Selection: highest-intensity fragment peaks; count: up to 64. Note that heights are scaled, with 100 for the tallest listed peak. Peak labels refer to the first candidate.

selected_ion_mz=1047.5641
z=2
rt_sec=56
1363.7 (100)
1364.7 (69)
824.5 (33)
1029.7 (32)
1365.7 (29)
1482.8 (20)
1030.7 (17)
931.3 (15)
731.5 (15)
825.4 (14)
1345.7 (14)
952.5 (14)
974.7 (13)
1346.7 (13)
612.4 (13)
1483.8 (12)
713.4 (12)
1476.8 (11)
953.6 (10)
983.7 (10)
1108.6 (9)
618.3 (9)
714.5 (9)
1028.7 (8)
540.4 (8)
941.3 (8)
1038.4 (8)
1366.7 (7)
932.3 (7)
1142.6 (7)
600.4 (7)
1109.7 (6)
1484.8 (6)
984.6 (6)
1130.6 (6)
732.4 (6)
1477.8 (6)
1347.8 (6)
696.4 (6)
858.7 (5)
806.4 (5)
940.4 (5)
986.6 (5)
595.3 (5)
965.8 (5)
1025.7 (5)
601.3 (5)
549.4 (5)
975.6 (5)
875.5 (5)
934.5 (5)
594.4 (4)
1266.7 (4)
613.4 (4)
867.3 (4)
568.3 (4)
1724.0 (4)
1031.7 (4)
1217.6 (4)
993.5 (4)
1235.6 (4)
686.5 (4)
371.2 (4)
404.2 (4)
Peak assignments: 371.2 = y3+ +HSK, 612.4 = y5+ +QL, 824.5 = y7+ +PD, 952.5 = y8+ +K, 1108.6 = y10+ +GV, 1266.7 = y12+ +GT, 1363.7 = y13+ +P, 1476.8 = y14+ +L, 618.3 = b5+, 731.5 = b6+ +L, 986.6 = b9+ +PGT, 1142.6 = b11+ +GV, 1482.8 = b14+ +KPD, 1724.0 = b16+ +QL, 974.7 = b18++ +HS, 594.4 = y5-H2O+, 595.3 = y5-NH3+, 806.4 = y7-H2O+, 934.5 = y8-H2O+, 1345.7 = y13-H2O+, 600.4 = b5-H2O+, 713.4 = b6-H2O+, 1025.7 = b10-H2O+, 613.4 = y5+ M+1, 732.4 = b6+ M+1, 825.4 = y7+ M+1, 953.6 = y8+ M+1, 1109.7 = y10+ M+1, 1364.7 = y13+ M+1, 1477.8 = y14+ M+1, 1483.8 = b14+ M+1
Best hit: LTFQQLPGTGVKPDQLHSK
Confidence: very high, 99%
Calculated mass: 2093.1269 Da
Error: -6.3 ppm
Intensity explained: 62%
Bonds covered: 9 of 18
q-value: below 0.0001
Precursor neutral mass: 2093.114 Da
Order taken from the database: L1-Q5, G8-T9, G10-V11, P13-D14, Q15-L16, H17-S18

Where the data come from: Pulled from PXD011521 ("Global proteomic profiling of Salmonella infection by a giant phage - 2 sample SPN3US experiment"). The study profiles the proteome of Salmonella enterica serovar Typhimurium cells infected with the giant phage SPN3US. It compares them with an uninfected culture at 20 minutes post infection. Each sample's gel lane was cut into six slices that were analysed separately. Protein cleavage by trypsin. Data acquired on LTQ Orbitrap Velos. Fragment tolerance: 0.5 m/z.